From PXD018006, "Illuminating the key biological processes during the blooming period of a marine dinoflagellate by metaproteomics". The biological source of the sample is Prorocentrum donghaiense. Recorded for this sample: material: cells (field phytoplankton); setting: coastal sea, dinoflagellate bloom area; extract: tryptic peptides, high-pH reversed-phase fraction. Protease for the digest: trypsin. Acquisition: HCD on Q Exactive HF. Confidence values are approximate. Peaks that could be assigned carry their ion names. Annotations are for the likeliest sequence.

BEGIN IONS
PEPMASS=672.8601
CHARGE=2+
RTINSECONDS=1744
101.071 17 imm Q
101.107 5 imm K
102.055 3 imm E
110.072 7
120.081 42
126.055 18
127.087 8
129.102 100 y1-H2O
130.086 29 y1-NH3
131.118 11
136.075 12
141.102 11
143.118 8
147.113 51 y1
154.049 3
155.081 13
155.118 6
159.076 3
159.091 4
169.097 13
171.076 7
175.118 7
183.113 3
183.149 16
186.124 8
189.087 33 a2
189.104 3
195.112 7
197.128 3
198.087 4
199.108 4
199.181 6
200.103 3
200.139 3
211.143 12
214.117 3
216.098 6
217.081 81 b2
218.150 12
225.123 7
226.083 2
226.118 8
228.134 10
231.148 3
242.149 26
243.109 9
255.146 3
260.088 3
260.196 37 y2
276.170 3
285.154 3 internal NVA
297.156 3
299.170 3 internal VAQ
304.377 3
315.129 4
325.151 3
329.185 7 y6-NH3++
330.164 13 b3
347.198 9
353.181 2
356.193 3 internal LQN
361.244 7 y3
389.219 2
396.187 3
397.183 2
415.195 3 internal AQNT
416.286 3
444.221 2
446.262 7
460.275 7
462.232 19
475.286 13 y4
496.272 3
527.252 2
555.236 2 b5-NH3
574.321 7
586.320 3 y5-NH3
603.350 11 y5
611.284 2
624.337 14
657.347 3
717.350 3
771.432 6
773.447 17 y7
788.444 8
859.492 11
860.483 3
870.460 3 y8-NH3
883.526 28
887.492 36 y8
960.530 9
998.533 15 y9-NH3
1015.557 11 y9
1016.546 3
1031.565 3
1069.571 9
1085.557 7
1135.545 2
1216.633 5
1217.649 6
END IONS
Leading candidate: SELQNVAQNTLK
Confidence in the match: confident, 99%
Modified residues: none; Molecular formula: C56H97N17O21; Calculated monoisotopic mass: 1343.7045 Da; Error: +0.9 ppm; Matched intensity: 48%; Bond coverage: 9 of 11; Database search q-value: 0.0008
Probable second peptide in the scan: KFADPIVQADIK [z=2] - 276.170 [b2] | 446.262 [y4] | 462.232 [b4] | 574.321 [y5] | 883.526 [y8] | 1085.557 [b10]